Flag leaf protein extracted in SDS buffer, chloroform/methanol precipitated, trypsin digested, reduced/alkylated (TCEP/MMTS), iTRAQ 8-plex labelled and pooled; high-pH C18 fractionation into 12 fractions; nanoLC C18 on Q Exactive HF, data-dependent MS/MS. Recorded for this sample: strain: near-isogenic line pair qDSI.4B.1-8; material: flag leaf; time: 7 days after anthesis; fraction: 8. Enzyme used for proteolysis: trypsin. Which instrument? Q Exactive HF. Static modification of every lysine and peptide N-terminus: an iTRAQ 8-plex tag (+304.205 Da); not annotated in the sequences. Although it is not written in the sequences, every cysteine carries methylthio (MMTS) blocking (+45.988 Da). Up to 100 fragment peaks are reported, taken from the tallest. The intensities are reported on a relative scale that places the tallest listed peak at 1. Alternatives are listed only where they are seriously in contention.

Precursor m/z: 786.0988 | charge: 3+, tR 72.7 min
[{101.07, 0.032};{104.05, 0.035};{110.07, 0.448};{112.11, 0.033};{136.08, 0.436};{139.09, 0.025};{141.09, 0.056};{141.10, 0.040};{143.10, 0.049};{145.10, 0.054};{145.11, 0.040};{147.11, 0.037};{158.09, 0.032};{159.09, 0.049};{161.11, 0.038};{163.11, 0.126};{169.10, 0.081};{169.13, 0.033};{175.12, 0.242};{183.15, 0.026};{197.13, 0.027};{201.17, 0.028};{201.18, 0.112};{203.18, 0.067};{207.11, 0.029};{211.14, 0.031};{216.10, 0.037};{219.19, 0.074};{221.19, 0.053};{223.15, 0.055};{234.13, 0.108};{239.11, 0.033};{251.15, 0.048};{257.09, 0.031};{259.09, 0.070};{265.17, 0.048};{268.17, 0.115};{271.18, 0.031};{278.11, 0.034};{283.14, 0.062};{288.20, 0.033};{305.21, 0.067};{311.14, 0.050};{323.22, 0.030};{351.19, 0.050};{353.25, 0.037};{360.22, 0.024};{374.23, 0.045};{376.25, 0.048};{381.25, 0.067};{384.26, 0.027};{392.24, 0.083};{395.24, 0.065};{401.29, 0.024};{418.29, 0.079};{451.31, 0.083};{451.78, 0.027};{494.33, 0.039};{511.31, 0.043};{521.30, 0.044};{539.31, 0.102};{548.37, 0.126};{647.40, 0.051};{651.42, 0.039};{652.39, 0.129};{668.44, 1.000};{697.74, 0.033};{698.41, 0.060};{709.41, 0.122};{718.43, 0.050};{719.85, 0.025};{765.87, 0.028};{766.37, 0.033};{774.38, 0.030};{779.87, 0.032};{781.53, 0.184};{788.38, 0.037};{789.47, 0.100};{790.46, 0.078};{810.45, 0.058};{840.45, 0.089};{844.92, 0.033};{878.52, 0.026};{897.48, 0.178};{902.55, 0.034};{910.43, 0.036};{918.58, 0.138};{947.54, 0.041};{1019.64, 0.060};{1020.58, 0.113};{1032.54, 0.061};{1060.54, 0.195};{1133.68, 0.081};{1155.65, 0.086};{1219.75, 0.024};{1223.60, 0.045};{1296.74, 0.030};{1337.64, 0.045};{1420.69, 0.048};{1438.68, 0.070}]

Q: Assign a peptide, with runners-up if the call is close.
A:
1. SFIGMGYYNTHIPAVILR [near certain]

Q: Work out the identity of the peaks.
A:
* 104.05 = imm M
* 110.07 = imm H
* 136.08 = imm Y
* 141.10 = PA-CO internal
* 158.09 = y1-NH3+
* 169.10 = PA internal
* 175.12 = y1+
* 183.15 = IP-CO internal
* 211.14 = IP internal
* 216.10 = NT internal
* 223.15 = HI-CO internal
* 239.11 = TH internal
* 251.15 = HI internal
* 268.17 = PAV internal
* 271.18 = y2-NH3+
* 278.11 = YN internal
* 288.20 = y2+
* 305.21 = whole tag
* 381.25 = IPAV internal
* 384.26 = y3-NH3+
* 392.24 = b1+
* 401.29 = y3+
* 494.33 = PAVIL internal
* 511.31 = a2+
* 521.30 = b2-H2O+
* 539.31 = b2+
* 651.42 = y6-NH3+
* 652.39 = b3+
* 668.44 = y6+
* 709.41 = b4+
* 779.87 = b11-NH3++
* 781.53 = y7+
* 788.38 = b11++
* 840.45 = b5+
* 844.92 = b12++
* 897.48 = b6+
* 918.58 = y8+
* 1019.64 = y9+
* 1032.54 = a7+
* 1060.54 = b7+
* 1133.68 = y10+
* 1223.60 = b8+
* 1296.74 = y11+
* 1337.64 = b9+
* 1420.69 = b10-H2O+
* 1438.68 = b10+

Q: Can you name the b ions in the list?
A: b1, b2, b3, b4, b5, b6, b7, b8, b9, b10, b11 and b12.

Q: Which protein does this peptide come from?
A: Glycine cleavage system P protein (LOC123070375, A0A9R1JUM5), residues 142 to 159 (shared; other genes: 2).

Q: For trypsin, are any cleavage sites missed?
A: None were missed.

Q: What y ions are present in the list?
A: y1, y2, y3, y6, y7, y8, y9, y10 and y11.